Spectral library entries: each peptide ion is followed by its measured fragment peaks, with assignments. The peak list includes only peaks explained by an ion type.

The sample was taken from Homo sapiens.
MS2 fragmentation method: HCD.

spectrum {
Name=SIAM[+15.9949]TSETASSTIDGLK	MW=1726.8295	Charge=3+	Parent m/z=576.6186
Peak m/z,Abund,Annotation
129.102,0.072,y1-H2O
130.087,0.056,y1-NH3
145.097,0.040,internal TA-CO
147.077,0.035,internal SS-CO
147.113,0.118,y1
159.077,0.022,internal AS
159.113,0.071,y3++
173.093,0.038,internal TA
173.129,1.000,a2
175.072,0.033,internal SS
189.087,0.037,internal TS
199.072,0.023,internal SE-H2O
201.124,0.356,b2
215.139,0.024,internal TI
217.083,0.065,internal SE
219.080,0.144,internal AM[+15.9949]
249.090,0.040,internal M[+15.9949]T
260.195,0.028,y2
272.162,0.070,b3
286.139,0.027,internal IDG
302.118,0.035,internal AM[+15.9949]T-H2O
317.219,0.304,y3
320.128,0.075,internal AM[+15.9949]T
358.204,0.058,y7-H2O++
407.162,0.028,internal AM[+15.9949]TS
419.195,0.102,b4
432.248,0.251,y4
487.762,0.033,y10-H2O++
502.237,0.057,b5-H2O
520.248,0.024,b5
545.332,0.230,y5
589.264,0.064,b6-H2O
646.379,0.382,y6
715.404,0.022,y7-H2O
718.310,0.079,b7-H2O
733.412,0.413,y7
802.439,0.031,y8-H2O
819.362,0.139,b8-H2O
820.447,0.696,y8
890.392,0.029,b9-H2O
891.481,0.146,y9
992.532,0.058,y10
1291.650,0.028,y13-H2O
}
Certainty: 99%

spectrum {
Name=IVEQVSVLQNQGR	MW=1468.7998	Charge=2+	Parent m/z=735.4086
Peak m/z,Abund,Annotation
175.120,0.068,y1
185.165,0.519,a2
186.088,0.123,internal QG
200.139,0.067,internal QV-CO
213.160,0.380,b2
228.135,0.198,internal QV
232.141,0.057,y2
240.098,0.140,internal EQ-H2O
242.150,0.037,internal LQ
258.109,0.241,internal EQ
339.166,0.072,internal VEQ-H2O
342.205,0.045,b3
357.176,0.189,internal VEQ
470.261,0.189,b4
474.241,0.195,y4
569.324,0.039,b5
585.270,0.038,y5-NH3
602.296,0.278,y5
715.381,0.457,y6
814.462,0.227,y7
884.469,0.053,y8-NH3
901.484,1.000,y8
1000.553,0.349,y9
1111.605,0.046,y10-NH3
1128.593,0.199,y10
1257.655,0.261,y11
}
Certainty: 99%

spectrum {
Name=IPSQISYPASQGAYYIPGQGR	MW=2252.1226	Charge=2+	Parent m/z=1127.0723
Peak m/z,Abund,Annotation
175.119,0.019,y1
183.149,0.012,a2
185.091,0.018,internal PS
211.145,0.025,b2
232.141,0.014,y2
256.129,0.028,internal PAS
295.139,0.062,internal PSQ-H2O
298.176,0.015,b3
313.151,0.190,internal PSQ
398.241,0.037,a4
408.224,0.035,b4-H2O
426.234,0.288,b4
497.241,0.022,y5-NH3
511.325,0.095,a5
513.267,0.027,internal PSQIS
514.273,0.654,y5
539.320,0.094,b5
608.339,0.022,b6-H2O
626.350,0.023,b6
627.356,0.101,y6
676.327,0.037,internal PSQISY
761.414,0.074,a7
771.400,0.108,b7-H2O
789.411,0.074,b7
790.421,0.117,y7
953.476,0.025,y8
1070.510,0.034,y20++
1081.544,0.097,y10
1296.625,0.105,y12
1367.660,0.067,y13
1464.722,1.000,y14
1627.775,0.182,y15
1714.829,0.308,y16
1827.900,0.080,y17
2043.009,0.031,y19
}
Certainty: 99%

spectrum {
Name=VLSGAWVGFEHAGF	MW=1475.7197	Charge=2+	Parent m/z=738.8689
Peak m/z,Abund,Annotation
110.072,0.133,Imm-H
120.081,0.142,Imm-F
145.061,0.060,internal SG
159.092,0.396,Imm-W
166.087,0.041,y1
173.129,0.042,internal LS-CO
185.165,1.000,a2
201.124,0.119,internal LS
209.104,0.143,internal HA
213.160,0.508,b2
216.098,0.148,internal SGA
258.161,0.046,internal WV-CO
267.108,0.079,internal EH
286.155,0.052,internal WV
300.195,0.081,b3
329.183,0.119,internal LSGA
338.147,0.040,internal EHA
339.201,0.050,b4-H2O
400.258,0.096,a5
402.177,0.187,internal SGAW
410.240,0.064,b5-H2O
413.194,0.048,y4-H2O
428.250,0.129,b5
431.204,0.442,y4
471.198,0.174,internal GFEH
542.234,0.390,y5-H2O
560.248,0.159,y5
586.337,0.069,a6
596.319,0.080,b6-H2O
614.331,0.168,b6
695.391,0.046,b7-H2O
707.314,0.110,y6
746.325,0.060,y7-H2O
764.336,0.912,y7
845.398,0.044,y8-H2O
863.404,0.538,y8
1049.485,0.439,y9
1120.524,0.106,y10
1177.542,0.180,y11
1246.574,0.056,y12-H2O
1264.576,0.576,y12
}
Certainty: 99%

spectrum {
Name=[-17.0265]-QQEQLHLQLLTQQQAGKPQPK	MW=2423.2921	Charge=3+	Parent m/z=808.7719
Peak m/z,Abund,Annotation
226.119,0.151,internal PQ
230.114,0.293,internal TQ
240.097,0.265,b2
244.165,0.599,y2
251.150,0.053,internal LH
257.124,0.172,internal QQ
258.108,0.055,internal QE
358.172,0.058,internal TQQ
369.140,0.119,b3
469.276,0.585,y4
482.765,0.121,y9-NH3++
492.291,0.064,internal QLHL
494.747,0.161,b8++
497.197,0.236,b4
546.795,0.119,y10-NH3++
551.288,0.121,b9++
551.786,0.161,b9++ isotope
605.831,0.118,y11++
606.336,0.172,y11++ isotope
607.827,0.053,b10++
610.276,0.066,b5
649.848,0.054,b11-NH3++
654.391,0.478,y6
658.353,0.186,b11++
725.432,0.628,y7
747.345,0.397,b6
786.408,0.058,b13++
803.098,0.190,precursor-NH3+++
836.470,0.247,y8-NH3
839.484,0.115,y15++
853.494,0.358,y8
860.426,0.269,b7
877.455,0.067,b15-NH3++
908.003,0.201,y16++
964.533,0.243,y9-NH3
981.548,0.300,y9
988.484,0.862,b8
1101.566,1.000,b9
1109.596,0.176,y10
1210.654,0.257,y11
1214.658,0.580,b10
1297.677,0.208,b11-H2O
1315.697,0.134,b11
1316.693,0.142,b11 isotope
1443.761,0.061,b12
1571.805,0.063,b13
}
Certainty: 99%